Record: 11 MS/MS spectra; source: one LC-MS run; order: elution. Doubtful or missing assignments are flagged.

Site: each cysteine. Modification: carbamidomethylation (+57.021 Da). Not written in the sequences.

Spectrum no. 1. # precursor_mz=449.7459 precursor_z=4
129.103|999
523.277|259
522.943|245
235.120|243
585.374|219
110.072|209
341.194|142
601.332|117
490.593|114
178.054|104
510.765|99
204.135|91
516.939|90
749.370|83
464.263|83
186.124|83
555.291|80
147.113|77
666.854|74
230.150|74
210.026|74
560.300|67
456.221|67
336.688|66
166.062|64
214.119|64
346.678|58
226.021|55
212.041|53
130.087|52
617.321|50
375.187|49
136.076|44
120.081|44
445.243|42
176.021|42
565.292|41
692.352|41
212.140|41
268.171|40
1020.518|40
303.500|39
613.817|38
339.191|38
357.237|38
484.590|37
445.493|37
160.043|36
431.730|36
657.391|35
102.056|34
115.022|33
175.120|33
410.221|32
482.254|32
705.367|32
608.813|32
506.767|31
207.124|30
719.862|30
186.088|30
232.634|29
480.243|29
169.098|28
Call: KMM(+15.99)TALGLTGLSLMAGGK, probability 55% / KM(+15.99)MTALGLTGLSLMAGGK, probability 30%
The peaks do not settle the modification site.
Observed mass: 1794.954 Da
Peak labels (first sequence): 147.113 [y1 +K]; 204.135 [y2 +G]; 692.352 [b6]; 346.678 [b6++]; 749.370 [b7 +G]; 375.187 [b7++]; 431.730 [b8++ +L]; 482.254 [b9++ +T]; 1020.518 [b10 +G]; 510.765 [b10++]; 129.103 [y1-H2O]; 130.087 [y1-NH3]; 186.124 [y2-H2O]; 445.243 [precursor-H2O++++]; 445.493 [precursor-H2O++++ 13C]

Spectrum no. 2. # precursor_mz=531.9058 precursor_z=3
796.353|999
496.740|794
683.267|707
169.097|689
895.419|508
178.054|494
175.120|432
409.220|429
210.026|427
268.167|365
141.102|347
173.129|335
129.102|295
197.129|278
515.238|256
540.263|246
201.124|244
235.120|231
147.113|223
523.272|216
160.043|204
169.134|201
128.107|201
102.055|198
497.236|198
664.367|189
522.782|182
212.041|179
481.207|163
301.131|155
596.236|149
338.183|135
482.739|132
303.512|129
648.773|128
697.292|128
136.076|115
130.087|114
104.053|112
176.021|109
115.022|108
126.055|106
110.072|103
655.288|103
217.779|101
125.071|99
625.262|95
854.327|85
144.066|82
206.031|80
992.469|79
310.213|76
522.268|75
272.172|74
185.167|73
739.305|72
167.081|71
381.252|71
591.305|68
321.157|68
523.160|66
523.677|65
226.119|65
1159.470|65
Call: VTPHSTSDNDMAYR, probability 99%
Formula: C65H100N20O25S | Error: +4.2 ppm | Observed mass: 1592.696 Da
Peak labels: 175.120 [y1 +R]; 338.183 [y2 +Y]; 409.220 [y3 +A]; 540.263 [y4 +M]; 655.288 [y5 +D]; 1159.470 [y10]; 648.773 [y11++ +H]; 697.292 [y12++ +P]; 201.124 [b2 +VT]; 522.268 [b5 +PHS]; 321.157 [y2-NH3]; 739.305 [y13-NH3++]; 173.129 [a2]; 625.262 [int. PHSTSD]; 104.053 [imm M]; 110.072 [imm H]; 136.076 [imm Y]

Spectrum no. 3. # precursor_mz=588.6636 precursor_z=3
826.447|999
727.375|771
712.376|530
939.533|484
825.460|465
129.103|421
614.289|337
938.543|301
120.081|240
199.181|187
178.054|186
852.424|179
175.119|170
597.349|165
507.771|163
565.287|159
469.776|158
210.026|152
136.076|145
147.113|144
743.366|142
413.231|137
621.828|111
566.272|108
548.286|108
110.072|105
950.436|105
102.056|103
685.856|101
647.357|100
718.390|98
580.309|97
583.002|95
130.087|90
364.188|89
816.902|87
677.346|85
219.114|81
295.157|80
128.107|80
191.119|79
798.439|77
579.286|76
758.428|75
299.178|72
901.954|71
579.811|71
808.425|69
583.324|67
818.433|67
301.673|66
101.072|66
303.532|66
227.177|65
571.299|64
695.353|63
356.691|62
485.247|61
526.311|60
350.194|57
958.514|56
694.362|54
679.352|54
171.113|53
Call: NRVDELVLIDANHKK, probability 99%
Formula: C76H130N24O24 | Error: -0.0 ppm | Observed mass: 1762.969 Da
Peak labels: 147.113 [y1 +K]; 526.311 [y4 +NHK]; 597.349 [y5 +A]; 299.178 [y5++]; 712.376 [y6 +D]; 356.691 [y6++]; 825.460 [y7 +I]; 413.231 [y7++]; 938.543 [y8 +L]; 469.776 [y8++]; 485.247 [b4]; 614.289 [b5 +E]; 727.375 [b6 +L]; 364.188 [b6++]; 826.447 [b7 +V]; 939.533 [b8 +L]; 129.103 [y1-H2O]; 130.087 [y1-NH3]; 694.362 [y6-H2O]; 695.353 [y6-NH3]; 808.425 [b7-H2O]; 199.181 [int. LI-CO]; 227.177 [int. LI]; 102.056 [imm E]; 110.072 [imm H]

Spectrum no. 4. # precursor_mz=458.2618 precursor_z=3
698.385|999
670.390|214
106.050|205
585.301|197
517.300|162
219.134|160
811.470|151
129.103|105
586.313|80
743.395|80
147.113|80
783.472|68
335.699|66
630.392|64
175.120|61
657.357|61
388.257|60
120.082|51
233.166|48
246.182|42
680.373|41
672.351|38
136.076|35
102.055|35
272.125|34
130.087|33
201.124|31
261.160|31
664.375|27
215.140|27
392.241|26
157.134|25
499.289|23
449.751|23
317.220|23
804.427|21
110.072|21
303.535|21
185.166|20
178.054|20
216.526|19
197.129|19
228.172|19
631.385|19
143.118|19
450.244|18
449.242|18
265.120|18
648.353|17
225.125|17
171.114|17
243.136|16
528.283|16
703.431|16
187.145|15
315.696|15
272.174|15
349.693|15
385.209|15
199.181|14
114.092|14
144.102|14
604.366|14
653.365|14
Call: VKITDDAIEAAVK, probability 99%
Formula: C60H105N15O21 | Error: +1.9 ppm | Observed mass: 1371.764 Da
Peak labels: 147.113 [y1 +K]; 246.182 [y2 +V]; 317.220 [y3 +A]; 388.257 [y4 +A]; 517.300 [y5 +E]; 315.696 [y6++ +I]; 228.172 [b2 +VK]; 743.395 [b7]; 129.103 [y1-H2O]; 130.087 [y1-NH3]; 499.289 [y5-H2O]; 102.055 [imm E]

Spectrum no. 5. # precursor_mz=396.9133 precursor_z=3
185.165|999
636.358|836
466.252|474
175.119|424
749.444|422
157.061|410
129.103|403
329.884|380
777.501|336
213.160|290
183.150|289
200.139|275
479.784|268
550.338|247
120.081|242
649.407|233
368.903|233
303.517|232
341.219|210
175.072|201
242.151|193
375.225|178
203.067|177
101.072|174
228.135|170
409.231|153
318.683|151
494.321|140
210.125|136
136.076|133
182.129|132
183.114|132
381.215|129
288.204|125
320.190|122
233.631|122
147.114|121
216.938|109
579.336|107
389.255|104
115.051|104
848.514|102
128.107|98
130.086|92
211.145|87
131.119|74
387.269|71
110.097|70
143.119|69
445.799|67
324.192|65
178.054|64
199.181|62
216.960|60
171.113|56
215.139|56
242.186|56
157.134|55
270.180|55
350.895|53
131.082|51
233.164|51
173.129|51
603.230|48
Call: VLQVIGLGPHR, probability 99%
Formula: C54H93N17O13 | Error: +3.5 ppm | Observed mass: 1187.718 Da
Peak labels: 175.119 [y1 +R]; 409.231 [y3 +PH]; 466.252 [y4 +G]; 233.631 [y4++]; 579.336 [y5 +L]; 636.358 [y6 +G]; 318.683 [y6++]; 749.444 [y7 +I]; 375.225 [y7++]; 848.514 [y8 +V]; 213.160 [b2 +VL]; 341.219 [b3 +Q]; 324.192 [b3-NH3]; 185.165 [a2]; 228.135 [int. GLG]; 270.180 [int. VIG]; 101.072 [imm Q]

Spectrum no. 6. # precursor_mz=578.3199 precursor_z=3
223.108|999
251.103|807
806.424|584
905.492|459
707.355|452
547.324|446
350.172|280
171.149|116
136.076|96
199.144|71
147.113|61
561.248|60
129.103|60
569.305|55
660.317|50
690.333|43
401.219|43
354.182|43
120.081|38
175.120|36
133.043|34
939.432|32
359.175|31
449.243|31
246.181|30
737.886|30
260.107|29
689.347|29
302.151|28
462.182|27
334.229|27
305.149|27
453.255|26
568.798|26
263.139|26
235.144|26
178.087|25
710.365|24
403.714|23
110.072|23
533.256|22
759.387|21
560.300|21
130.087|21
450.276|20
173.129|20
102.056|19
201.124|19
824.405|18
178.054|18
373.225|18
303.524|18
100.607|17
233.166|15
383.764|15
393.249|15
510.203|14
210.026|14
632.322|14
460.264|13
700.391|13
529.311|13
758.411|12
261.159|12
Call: DKKPIIVDNYSVWR, probability 90%
Formula: C80H125N21O22 | Error: +4.1 ppm | Observed mass: 1731.938 Da
Peak labels: 175.120 [y1 +R]; 460.264 [y3 +VW]; 710.365 [y5 +YS]; 824.405 [y6 +N]; 939.432 [y7 +D]; 235.144 [b4++]; 136.076 [imm Y]

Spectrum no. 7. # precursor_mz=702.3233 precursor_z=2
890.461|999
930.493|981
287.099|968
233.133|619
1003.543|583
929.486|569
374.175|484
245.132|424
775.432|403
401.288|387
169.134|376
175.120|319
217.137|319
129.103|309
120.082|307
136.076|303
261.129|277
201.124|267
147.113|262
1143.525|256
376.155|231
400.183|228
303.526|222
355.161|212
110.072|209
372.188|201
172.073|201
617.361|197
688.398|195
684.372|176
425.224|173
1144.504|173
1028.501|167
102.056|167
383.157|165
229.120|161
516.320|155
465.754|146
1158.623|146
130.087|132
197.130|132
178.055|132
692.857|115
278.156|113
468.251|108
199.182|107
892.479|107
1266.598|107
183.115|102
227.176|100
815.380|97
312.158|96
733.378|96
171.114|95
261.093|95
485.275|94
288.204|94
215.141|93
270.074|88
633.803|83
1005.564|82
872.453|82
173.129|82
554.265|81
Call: M(+15.99)LDVNNFEFMK, probability 99%
Formula: C62H94N14O19S2 | Error: +4.2 ppm | Observed mass: 1402.632 Da
Peak labels: 147.113 [y1 +K]; 278.156 [y2 +M]; 425.224 [y3 +F]; 554.265 [y4 +E]; 815.380 [y6 +NF]; 1028.501 [y8 +VN]; 1143.525 [y9 +D]; 261.129 [b2 +M(+15.99)L]; 376.155 [b3 +D]; 129.103 [y1-H2O]; 130.087 [y1-NH3]; 197.130 [b2-CH4SO]; 312.158 [b3-CH4SO]; 233.133 [a2]; 102.056 [imm E]; 120.082 [imm F]

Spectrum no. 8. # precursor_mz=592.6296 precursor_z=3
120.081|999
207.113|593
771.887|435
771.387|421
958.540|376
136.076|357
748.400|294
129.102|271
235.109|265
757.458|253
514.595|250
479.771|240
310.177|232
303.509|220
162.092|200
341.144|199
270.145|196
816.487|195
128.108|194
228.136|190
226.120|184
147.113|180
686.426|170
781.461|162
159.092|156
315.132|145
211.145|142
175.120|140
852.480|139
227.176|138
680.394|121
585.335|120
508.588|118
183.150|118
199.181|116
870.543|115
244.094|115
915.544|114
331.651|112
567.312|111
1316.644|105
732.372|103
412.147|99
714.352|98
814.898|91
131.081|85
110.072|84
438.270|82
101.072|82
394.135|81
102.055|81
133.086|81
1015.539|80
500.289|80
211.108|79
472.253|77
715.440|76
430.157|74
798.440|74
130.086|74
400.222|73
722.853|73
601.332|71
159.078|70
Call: FSPQDWYATLEKYK, probability 99%
Formula: C85H118N18O24 | Error: +5.8 ppm | Observed mass: 1774.867 Da
Peak labels: 147.113 [y1 +K]; 310.177 [y2 +Y]; 438.270 [y3 +K]; 567.312 [y4 +E]; 680.394 [y5 +L]; 781.461 [y6 +T]; 852.480 [y7 +A]; 1015.539 [y8 +Y]; 1316.644 [y10 +DW]; 722.853 [y11++ +Q]; 771.387 [y12++ +P]; 514.595 [y12+++]; 814.898 [y13++ +S]; 235.109 [b2 +FS]; 129.102 [y1-H2O]; 130.086 [y1-NH3]; 714.352 [y11-NH3++]; 207.113 [a2]; 341.144 [int. PQD]; 101.072 [imm Q]; 102.055 [imm E]; 120.081 [imm F]; 136.076 [imm Y]; 159.092 [imm W]; 771.887 [y12++ 13C]
Probable co-eluting peptide: LNPLYLEAPR/2 at m/z 593.34, with 175.120 [y1]; 228.136 [b2]; 472.253 [y4]; 585.335 [y5]; 601.332 [b5]; 748.400 [y6]; 958.540 [y8]

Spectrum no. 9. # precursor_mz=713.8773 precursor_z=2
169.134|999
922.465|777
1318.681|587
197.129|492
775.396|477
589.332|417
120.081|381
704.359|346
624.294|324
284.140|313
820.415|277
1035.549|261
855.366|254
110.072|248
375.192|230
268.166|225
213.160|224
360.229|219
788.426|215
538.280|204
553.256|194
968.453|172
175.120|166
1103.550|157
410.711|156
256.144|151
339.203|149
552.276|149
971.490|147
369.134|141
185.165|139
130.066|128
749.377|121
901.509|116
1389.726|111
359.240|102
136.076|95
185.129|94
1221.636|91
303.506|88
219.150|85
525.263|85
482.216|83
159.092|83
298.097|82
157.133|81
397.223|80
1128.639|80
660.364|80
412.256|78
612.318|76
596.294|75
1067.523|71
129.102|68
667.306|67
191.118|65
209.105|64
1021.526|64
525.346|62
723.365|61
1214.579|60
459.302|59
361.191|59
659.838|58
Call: VLFVIGMGNADYK, probability 90%
Formula: C66H103N15O18S | Error: +5.2 ppm | Observed mass: 1425.740 Da
Peak labels: 667.306 [y6]; 855.366 [y8 +GM]; 968.453 [y9 +I]; 1067.523 [y10 +V]; 213.160 [b2 +VL]; 360.229 [b3 +F]; 459.302 [b4 +V]; 129.102 [y1-H2O]; 525.263 [y10-H2O++]; 185.165 [a2]; 120.081 [imm F]; 136.076 [imm Y]

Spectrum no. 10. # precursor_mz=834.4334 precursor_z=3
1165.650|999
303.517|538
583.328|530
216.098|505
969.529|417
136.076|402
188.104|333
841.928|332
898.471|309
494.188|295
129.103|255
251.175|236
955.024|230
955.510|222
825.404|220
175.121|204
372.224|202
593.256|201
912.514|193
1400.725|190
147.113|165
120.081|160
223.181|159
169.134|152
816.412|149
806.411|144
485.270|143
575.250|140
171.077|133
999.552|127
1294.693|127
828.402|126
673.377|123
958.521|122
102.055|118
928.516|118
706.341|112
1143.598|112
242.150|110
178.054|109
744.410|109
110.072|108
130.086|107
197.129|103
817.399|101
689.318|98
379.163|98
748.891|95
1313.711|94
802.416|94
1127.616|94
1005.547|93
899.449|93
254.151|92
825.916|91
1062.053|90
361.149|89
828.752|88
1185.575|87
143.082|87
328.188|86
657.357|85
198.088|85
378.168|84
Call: NTYDVILADTTEPVGPAAHLFTR, probability 99%
Formula: C112H173N29O36 | Error: +7.4 ppm | Observed mass: 2500.278 Da
Peak labels: 175.121 [y1 +R]; 673.377 [y5]; 744.410 [y6 +A]; 912.514 [y8 +PA]; 969.529 [y9 +G]; 485.270 [y9++]; 1165.650 [y11 +PV]; 583.328 [y11++]; 1294.693 [y12 +E]; 748.891 [y14++ +TT]; 806.411 [y15++ +D]; 841.928 [y16++ +A]; 898.471 [y17++ +L]; 955.024 [y18++ +I]; 1062.053 [y20++ +DV]; 1143.598 [y21++ +Y]; 216.098 [b2 +NT]; 379.163 [b3 +Y]; 494.188 [b4 +D]; 593.256 [b5 +V]; 706.341 [b6 +I]; 328.188 [y5-H2O++]; 198.088 [b2-H2O]; 361.149 [b3-H2O]; 575.250 [b5-H2O]; 689.318 [b6-NH3]; 188.104 [a2]; 828.752 [precursor-NH3+++]; 143.082 [int. AA]; 169.134 [int. PV-CO]; 197.129 [int. PV]; 254.151 [int. PVG]; 378.168 [int. YDV]; 102.055 [imm E]; 110.072 [imm H]; 120.081 [imm F]; 136.076 [imm Y]

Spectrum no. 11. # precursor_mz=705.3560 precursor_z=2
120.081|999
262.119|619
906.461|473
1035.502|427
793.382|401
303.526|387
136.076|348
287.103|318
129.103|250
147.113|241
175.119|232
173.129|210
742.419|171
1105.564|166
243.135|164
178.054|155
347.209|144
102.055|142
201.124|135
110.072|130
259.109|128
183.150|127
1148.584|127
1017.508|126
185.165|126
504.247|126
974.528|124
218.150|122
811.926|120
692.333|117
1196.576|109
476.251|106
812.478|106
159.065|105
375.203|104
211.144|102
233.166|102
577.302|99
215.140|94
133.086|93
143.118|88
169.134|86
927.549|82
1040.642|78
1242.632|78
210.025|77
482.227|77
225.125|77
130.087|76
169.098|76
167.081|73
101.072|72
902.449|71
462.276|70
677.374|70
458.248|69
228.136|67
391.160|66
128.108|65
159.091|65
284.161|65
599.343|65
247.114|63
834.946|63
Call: GGFLELTDDMLAK, probability 99%
Formula: C62H100N14O21S | Error: +4.7 ppm | Observed mass: 1408.697 Da
Peak labels: 147.113 [y1 +K]; 218.150 [y2 +A]; 462.276 [y4 +ML]; 577.302 [y5 +D]; 692.333 [y6 +D]; 793.382 [y7 +T]; 906.461 [y8 +L]; 1035.502 [y9 +E]; 1148.584 [y10 +L]; 262.119 [b3 +GGF]; 375.203 [b4 +L]; 504.247 [b5 +E]; 129.103 [y1-H2O]; 130.087 [y1-NH3]; 201.124 [y2-NH3]; 347.209 [a4]; 476.251 [a5]; 215.140 [int. LT]; 225.125 [int. LE-H2O]; 243.135 [int. LE]; 102.055 [imm E]; 120.081 [imm F]

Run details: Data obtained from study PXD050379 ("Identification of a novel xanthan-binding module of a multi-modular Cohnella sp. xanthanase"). Organism of origin: Cohnella sp. Recorded for this sample: strain: 56 VKM B-36720; genome: JAZDQE000000000; material: culture supernatant (secretome); extract: in-gel tryptic digest. Peptides were generated by digestion with trypsin. For these measurements the instrument was Q Exactive HF and fragmentation was done by HCD.